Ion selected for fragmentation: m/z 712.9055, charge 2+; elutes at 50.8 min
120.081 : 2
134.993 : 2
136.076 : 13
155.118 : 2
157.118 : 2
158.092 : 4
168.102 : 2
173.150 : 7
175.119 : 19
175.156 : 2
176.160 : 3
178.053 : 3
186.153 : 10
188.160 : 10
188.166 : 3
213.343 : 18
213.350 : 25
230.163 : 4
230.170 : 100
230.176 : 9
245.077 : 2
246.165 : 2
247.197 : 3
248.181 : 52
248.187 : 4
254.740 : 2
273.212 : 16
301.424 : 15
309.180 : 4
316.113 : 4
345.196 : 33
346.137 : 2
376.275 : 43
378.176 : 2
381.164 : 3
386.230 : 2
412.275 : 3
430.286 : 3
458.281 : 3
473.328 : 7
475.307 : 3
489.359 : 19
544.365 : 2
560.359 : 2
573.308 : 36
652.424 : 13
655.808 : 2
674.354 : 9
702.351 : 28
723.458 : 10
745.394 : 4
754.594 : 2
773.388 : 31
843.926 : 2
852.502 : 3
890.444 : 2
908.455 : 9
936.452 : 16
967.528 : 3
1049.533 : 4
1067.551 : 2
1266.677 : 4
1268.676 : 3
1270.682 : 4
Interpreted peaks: Y immonium at 136.08, intact tag at 230.17, internal-DEA at 316.11, b1 at 345.20, y1 at 376.28, a2 at 430.29, b2 at 458.28, y2 at 489.36, b3 at 573.31, y3 at 652.42, a4 at 674.35, b4 at 702.35, y4 at 723.46, a5 at 745.39, b5 at 773.39, y5 at 852.50, a6 at 908.46, b6 at 936.45, y6 at 967.53, b7 at 1049.53
Sequences that fit: {"(tmt)-DLDEAYLK(tmt)": "confident"}
PTMs: a TMT 6/10/11-plex tag on the N-terminus and a TMT 6/10/11-plex tag on K8
Molecular formula: C59[13C]8H107N11[15N]2O20
Monoisotopic mass: 1423.7964 Da
Precursor error: +0.0 ppm
Source protein: Protein shisa-7 (Shisa7, Q8C3Q5)
Protein's organism: Mus musculus
Measured neutral mass: 1423.796 Da
Order not shown by the fragments: none

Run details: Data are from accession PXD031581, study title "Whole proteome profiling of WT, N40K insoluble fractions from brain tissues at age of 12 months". Sample species: Mus musculus. Recorded for this sample: run type: fraction series; material: hippocampus; time: 12 months of age; extract: RIPA-insoluble fraction (8 M urea, 2% SDS); tmt mix: wild type and N40K transgenic; fraction: 33. The proteins underwent trypsin digestion. These are HCD spectra acquired on Q Exactive HF.